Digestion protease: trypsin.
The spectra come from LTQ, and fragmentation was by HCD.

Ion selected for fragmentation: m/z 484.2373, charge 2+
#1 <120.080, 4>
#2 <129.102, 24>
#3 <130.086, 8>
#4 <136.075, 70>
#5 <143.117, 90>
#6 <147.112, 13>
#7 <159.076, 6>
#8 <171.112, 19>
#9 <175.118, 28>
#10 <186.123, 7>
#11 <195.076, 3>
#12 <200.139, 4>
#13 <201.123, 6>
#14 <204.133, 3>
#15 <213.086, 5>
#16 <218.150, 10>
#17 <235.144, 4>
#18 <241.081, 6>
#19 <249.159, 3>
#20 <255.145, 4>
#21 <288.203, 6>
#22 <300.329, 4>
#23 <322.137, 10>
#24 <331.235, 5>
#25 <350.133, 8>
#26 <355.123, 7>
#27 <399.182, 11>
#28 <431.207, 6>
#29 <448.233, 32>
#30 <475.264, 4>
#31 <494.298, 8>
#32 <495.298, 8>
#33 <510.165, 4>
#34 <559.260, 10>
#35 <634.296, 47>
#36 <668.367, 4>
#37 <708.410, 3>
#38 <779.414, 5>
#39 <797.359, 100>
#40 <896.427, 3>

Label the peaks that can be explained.
136.075 is imm. Y, 143.117 is a2, 171.112 is b2, 175.118 is y1, 288.203 is y2, 322.137 is int YE[+57.0215]-CO, 350.133 is int YE[+57.0215], 399.182 is y5^2, 431.207 is y3-NH3, 448.233 is y3, 510.165 is int YE[+57.0215]C[+57.0215], 634.296 is y4, 797.359 is y5, 896.427 is y6

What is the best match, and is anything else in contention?
AVYE[+57.0215]C[+57.0215]LR [90%]

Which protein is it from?
Ribulose bisphosphate carboxylase large chain (rbcL, O03042), residues 188 to 194 (shared; other genes: 4).

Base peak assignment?
That peak, m/z 797.359, is y5: the last 5 residues (YECLR), charge 1+.